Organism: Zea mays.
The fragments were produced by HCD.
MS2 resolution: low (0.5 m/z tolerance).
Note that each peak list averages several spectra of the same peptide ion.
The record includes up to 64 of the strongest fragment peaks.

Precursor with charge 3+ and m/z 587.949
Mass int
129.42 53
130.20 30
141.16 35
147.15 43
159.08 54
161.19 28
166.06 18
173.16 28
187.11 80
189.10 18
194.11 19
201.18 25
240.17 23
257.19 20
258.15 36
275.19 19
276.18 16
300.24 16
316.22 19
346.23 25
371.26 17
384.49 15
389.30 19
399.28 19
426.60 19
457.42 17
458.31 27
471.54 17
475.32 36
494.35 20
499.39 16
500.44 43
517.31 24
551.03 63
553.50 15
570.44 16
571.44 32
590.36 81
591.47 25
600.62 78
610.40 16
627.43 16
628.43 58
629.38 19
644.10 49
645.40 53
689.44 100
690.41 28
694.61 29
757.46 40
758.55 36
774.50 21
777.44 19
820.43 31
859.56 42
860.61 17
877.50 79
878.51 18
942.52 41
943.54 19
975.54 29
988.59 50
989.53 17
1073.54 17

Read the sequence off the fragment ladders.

The precursor, m/z 587.949 with charge state 3+, has neutral mass 1760.825 Da.

We read the y series from the C-terminus, starting from water plus a proton (19.018):
y1 147.15: +128.13 = K/Q
y2 275.19: +128.04 = K/Q
y3 346.23: +71.04 = A
y4 475.32: +129.09 = E
y5 590.36: +115.04 = D
y6 689.44: +99.08 = V
y7 820.43: +130.99 = M
y8 877.50: +57.07 = G
MH+ exceeds the last y ion by 884.33, corresponding to a gap of unknown composition

From the N-terminus, the b series, with one proton (1.007) as its origin:
b? 458.31: +457.30 = a gap of unknown composition
b? 571.44: +113.13 = L/I
b? 628.43: +56.99 = G
b? 757.46: +129.03 = E
b? 942.52: +185.06 = possibly A + N, or G + K/Q
b? 1073.54: +131.02 = M

b 757.46 plus y 877.50 differs from the neutral mass plus two protons by 127.88 = K/Q

What the steps support is <gap 457.30>LGE(K/Q)GMVDEA(K/Q)(K/Q); they leave the rest open. L = Leu or Ile.

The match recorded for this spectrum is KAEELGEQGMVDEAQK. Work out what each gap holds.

457.30 Da is KAEE, whose residues add up to 457.217.
Its calculated mass is 1760.825 Da, and the precursor gives 1760.825.

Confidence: very strong
Marked peaks: 147.15 is y1 +K, 275.19 is y2 +Q, 346.23 is y3 +A, 475.32 is y4 +E, 590.36 is y5 +D, 689.44 is y6 +V, 820.43 is y7 +M, 877.50 is y8 +G, 458.31 is b4, 571.44 is b5 +L, 628.43 is b6 +G, 757.46 is b7 +E, 942.52 is b9 +QG, 1073.54 is b10 +M, 257.19 is y2-H2O, 494.35 is y9-H2O²⁺, 610.40 is b6-H2O, 591.47 is y5 13C, 629.38 is b6 13C, 690.41 is y6 13C, 878.51 is y8 13C, 943.54 is b9 13C